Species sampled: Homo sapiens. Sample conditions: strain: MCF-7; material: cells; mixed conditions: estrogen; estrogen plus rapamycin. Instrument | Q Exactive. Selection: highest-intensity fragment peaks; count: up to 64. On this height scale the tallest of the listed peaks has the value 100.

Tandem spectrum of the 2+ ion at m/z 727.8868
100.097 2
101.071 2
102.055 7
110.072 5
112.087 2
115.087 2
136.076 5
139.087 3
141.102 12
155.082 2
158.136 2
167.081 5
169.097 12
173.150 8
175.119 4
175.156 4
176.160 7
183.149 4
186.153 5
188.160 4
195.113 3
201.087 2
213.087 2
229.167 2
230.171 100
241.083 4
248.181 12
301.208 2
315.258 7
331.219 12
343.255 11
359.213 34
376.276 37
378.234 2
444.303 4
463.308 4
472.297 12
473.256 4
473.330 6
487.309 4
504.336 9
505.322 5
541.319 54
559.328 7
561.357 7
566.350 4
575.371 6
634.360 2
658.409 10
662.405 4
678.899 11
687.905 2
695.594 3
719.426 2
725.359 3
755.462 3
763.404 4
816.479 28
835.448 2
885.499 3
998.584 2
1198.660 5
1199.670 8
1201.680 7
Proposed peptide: [+229.1629]-ELS[+79.9663]PGSAQK[+229.1629]
Confidence: 0.99
Could also be: none
Formula: C54[13C]8H106N13[15N]2O22P; Monoisotopic mass: 1453.7584 Da; Mass error: +0.5 ppm; Backbone bonds with an ion: 8 of 8
Peak labels: 101.071 [immonium Q], 102.055 [immonium E], 155.082 [int(PG)], 230.171 [intact tag], 331.219 [a1], 359.213 [b1], 376.276 [y1], 444.303 [a2], 472.297 [b2], 487.309 [y2-NH3], 504.336 [y2], 541.319 [b3-H3PO4], 575.371 [y3], 662.405 [y4], 678.899 [precursor-H3PO4^2], 719.426 [y5], 816.479 [y6], 885.499 [y7-H3PO4], 998.584 [y8-H3PO4]